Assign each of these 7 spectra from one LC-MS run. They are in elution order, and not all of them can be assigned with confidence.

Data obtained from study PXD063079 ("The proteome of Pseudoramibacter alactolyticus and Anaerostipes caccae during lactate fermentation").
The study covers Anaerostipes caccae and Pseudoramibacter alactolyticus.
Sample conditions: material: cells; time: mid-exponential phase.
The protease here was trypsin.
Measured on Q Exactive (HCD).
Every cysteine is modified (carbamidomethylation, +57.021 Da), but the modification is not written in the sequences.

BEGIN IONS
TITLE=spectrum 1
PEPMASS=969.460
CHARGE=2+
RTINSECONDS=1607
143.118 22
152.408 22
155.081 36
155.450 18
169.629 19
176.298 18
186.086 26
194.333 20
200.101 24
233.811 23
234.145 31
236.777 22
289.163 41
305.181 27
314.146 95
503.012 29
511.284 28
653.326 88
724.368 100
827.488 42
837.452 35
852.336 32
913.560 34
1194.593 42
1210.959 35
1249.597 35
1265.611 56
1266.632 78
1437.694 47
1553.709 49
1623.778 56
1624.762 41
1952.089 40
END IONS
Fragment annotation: y2 +SK = 234.145 | y3 +A = 305.181 | y6 +SNF = 653.326 | y7 +A = 724.368 | y8 +I = 837.452 | y12 = 1265.611 | y14 +TA = 1437.694 | b2 +NA = 186.086 | b3 +Q = 314.146 | AQ internal = 200.101
Proposed peptide: NAQADTAADNQIASNFASK isolated at M+1, probability 0.99
Elemental formula: C79H125N25O32
Explained intensity: 40%
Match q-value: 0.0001
Organism: Anaerostipes caccae
Order not fixed by the main ion series: N1-A2, A4-D5, T6-A7, A8-Q11, S14-F16, S18-K19

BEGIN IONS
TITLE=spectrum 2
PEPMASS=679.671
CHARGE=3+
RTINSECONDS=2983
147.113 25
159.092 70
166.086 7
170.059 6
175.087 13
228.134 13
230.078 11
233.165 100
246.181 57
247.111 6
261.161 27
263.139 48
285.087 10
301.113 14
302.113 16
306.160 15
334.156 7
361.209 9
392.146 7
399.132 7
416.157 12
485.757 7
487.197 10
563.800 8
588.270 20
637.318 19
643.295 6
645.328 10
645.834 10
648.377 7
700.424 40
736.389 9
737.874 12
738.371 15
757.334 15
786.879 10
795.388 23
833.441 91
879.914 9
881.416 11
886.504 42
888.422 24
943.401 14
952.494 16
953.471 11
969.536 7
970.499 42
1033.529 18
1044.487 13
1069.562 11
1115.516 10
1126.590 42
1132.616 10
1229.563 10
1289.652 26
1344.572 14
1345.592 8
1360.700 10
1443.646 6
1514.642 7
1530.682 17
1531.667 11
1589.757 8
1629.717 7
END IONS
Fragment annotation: y1 +K = 147.113 | y2 +V = 246.181 | y3 +D = 361.209 | y5 +FE = 637.318 | y6 +V = 736.389 | y7 +P = 833.441 | y8 +H = 970.499 | y8(2+) = 485.757 | y9 +V = 1069.562 | y10 +G = 1126.590 | y10(2+) = 563.800 | y11 +Y = 1289.652 | y11(2+) = 645.328 | y12 +A = 1360.700 | y13(2+) +N = 737.874 | y14 +D = 1589.757 | y14(2+) = 795.388 | y15(2+) +W = 888.422 | b2 +IF = 261.161 | y8-H2O = 952.494 | y8-NH3 = 953.471 | y14-NH3(2+) = 786.879 | y15-NH3(2+) = 879.914 | a2 = 233.165 | DN internal = 230.078 | DNA internal = 301.113 | WD internal = 302.113 | FW-CO internal = 306.160 | FW internal = 334.156 | FED internal = 392.146 | WDN internal = 416.157 | WDNA internal = 487.197 | PVFED internal = 588.270 | imm W = 159.092 | y11(2+) isotope = 645.834 | y13(2+) isotope = 738.371
Proposed peptide: IFWDNAYGVHPVFEDVK isolated at M+1, probability 0.99
Elemental formula: C98H134N22O26
Explained intensity: 68%
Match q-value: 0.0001
Organism: Anaerostipes caccae
Order not fixed by the main ion series: I1-F2, F13-E14

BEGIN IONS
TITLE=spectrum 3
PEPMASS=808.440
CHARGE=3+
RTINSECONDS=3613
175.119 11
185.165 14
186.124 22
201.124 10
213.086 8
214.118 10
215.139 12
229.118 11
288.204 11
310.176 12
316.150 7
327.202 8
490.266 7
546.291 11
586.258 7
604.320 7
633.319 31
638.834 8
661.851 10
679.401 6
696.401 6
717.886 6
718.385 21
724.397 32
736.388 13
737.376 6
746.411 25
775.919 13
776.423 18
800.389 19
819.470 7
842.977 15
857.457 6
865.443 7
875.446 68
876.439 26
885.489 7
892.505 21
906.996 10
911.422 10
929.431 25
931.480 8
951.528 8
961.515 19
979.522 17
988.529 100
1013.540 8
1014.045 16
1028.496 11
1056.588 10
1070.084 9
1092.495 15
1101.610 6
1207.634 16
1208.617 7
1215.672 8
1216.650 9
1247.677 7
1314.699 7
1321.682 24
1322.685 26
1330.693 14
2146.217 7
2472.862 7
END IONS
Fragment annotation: y1 +R = 175.119 | y2 +I = 288.204 | y4 +EE = 546.291 | y5 +S = 633.319 | y6 +L = 746.411 | y7 +E = 875.446 | y8 +I = 988.529 | y9 +I = 1101.610 | y10 +N = 1215.672 | y11 +D = 1330.693 | b6 = 724.397 | b8 +PA = 892.505 | b9 +S = 979.522 | b9(2+) = 490.266 | b11 +ID = 1207.634 | b11(2+) = 604.320 | b12 +N = 1321.682 | b13(2+) +I = 717.886 | b9-H2O = 961.515 | a2 = 185.165 | a6 = 696.401 | a9 = 951.528 | SI internal = 201.124 | ID internal = 229.118 | SID internal = 316.150 | b13(2+) isotope = 718.385 | b12 isotope = 1322.685
Proposed peptide: VIREPEPASIDNIIELSEEIR isolated at M+1, probability 0.99
Elemental formula: C105H176N28O37
Explained intensity: 57%
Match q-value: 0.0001
Organism: Anaerostipes caccae
Order not fixed by the main ion series: V1-E6, P7-A8

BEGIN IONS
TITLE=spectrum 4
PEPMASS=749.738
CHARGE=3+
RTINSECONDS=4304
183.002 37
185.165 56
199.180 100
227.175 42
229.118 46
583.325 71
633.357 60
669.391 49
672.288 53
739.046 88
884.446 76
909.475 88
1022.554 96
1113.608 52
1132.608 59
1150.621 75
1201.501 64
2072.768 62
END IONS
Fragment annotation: y6 = 633.357 | y8 +FE = 909.475 | y9 +L = 1022.554 | y10 +Q = 1150.621 | b9 = 884.446 | y10-H2O = 1132.608 | a2 = 185.165 | ID internal = 229.118
Proposed peptide: VLEIDGDAALVQLFETSQGLK isolated at M+1, probability 0.90
Elemental formula: C100H164N24O34
Explained intensity: 47%
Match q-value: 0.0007
Organism: Pseudoramibacter alactolyticus
Order not fixed by the main ion series: V1-A9, L10-V11, F14-E15, T16-K21

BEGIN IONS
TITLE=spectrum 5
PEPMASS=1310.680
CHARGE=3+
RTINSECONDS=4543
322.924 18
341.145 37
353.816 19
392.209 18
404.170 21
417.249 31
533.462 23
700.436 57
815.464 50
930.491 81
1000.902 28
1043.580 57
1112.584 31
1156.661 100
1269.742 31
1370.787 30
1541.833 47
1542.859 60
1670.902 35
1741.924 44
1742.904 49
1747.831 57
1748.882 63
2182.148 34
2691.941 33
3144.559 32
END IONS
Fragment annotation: y3 +ELR = 417.249 | y6 +GLI = 700.436 | y7 +D = 815.464 | y8 +D = 930.491 | y9 +I = 1043.580 | y10 +L = 1156.661 | y11 +I = 1269.742 | y12 +T = 1370.787 | y14 +GN = 1541.833 | y15 +E = 1670.902 | y16 +A = 1741.924 | b11 = 1112.584 | y32-H2O(2+) = 1748.882 | PQD internal = 341.145
Proposed peptide: DIKGNDSIVGITYEELPQDVAEGNTILIDDGLIELR isolated at M+2, probability 0.85
Elemental formula: C171H279N43O62
Explained intensity: 64%
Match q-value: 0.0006
Organism: Anaerostipes caccae
Order not fixed by the main ion series: D1-I11, T12-V20, G23-N24, G31-I33, E34-R36

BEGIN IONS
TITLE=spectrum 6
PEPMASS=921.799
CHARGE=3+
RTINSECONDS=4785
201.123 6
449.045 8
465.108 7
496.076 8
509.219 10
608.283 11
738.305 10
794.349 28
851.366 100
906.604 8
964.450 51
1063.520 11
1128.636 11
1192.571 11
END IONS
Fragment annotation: y4 = 509.219 | y5 +V = 608.283 | y7 +GE = 794.349 | y8 +G = 851.366 | y9 +L = 964.450 | y10 +V = 1063.520 | y11 +E = 1192.571
Proposed peptide: GVGSPENFKILEDLAEVLGGEVSCSR isolated at M+1, probability 0.90
Elemental formula: C118H192N32O42S
Explained intensity: 79%
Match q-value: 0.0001
Organism: Anaerostipes caccae
Order not fixed by the main ion series: G1-A15, G20-E21, S23-R26

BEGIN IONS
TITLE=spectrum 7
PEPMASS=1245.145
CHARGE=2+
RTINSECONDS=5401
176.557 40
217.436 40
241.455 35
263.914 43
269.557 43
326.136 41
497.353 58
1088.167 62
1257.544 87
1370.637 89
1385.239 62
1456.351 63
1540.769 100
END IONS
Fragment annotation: y11 = 1257.544 | y12 +I = 1370.637 | y14 +GL = 1540.769
Proposed peptide: LISASYSLLGLISYLTSGEDETR isolated at M+1, probability 0.60